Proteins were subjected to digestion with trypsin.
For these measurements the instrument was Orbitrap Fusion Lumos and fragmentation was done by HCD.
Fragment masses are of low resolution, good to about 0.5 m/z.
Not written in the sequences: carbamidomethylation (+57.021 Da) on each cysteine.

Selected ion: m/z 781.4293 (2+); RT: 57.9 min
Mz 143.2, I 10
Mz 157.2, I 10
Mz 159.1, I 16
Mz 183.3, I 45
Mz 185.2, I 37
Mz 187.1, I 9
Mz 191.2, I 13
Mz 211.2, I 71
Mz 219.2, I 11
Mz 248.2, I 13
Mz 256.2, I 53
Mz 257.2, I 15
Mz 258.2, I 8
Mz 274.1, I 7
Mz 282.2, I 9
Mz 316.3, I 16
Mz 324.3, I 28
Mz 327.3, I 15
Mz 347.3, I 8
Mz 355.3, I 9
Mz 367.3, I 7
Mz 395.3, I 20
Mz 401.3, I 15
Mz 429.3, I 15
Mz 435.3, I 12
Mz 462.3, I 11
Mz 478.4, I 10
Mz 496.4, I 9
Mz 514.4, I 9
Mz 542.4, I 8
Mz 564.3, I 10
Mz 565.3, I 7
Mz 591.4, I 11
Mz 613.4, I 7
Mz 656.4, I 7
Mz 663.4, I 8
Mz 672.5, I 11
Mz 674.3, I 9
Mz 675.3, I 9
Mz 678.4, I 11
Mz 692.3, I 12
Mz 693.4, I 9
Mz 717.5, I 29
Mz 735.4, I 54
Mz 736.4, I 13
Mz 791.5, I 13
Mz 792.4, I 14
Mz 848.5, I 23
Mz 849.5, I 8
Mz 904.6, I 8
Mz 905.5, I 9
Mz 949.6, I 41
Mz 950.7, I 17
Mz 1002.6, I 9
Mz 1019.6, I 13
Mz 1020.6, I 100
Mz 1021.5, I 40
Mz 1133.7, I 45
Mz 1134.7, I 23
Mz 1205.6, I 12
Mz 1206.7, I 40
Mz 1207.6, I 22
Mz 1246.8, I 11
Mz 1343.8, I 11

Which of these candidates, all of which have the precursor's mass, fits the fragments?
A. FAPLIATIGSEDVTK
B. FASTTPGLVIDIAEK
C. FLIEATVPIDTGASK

The answer is A. b and y ions with a match: 18 for A, 4 for B and 1 for C.

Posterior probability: 99%
Peak identities: 248.2 [y2], 347.3 [y3], 462.3 [y4], 591.4 [y5], 678.4 [y6], 735.4 [y7], 848.5 [y8], 949.6 [y9], 1020.6 [y10], 1133.7 [y11], 1246.8 [y12], 1343.8 [y13], 672.5 [y13++], 219.2 [b2], 316.3 [b3], 429.3 [b4], 542.4 [b5], 613.4 [b6], 717.5 [y7-H2O], 1002.6 [y10-H2O], 191.2 [a2], 401.3 [a4], 514.4 [a5], 736.4 [y7 iso1], 849.5 [y8 iso1], 950.7 [y9 iso1], 1021.5 [y10 iso1], 1134.7 [y11 iso1]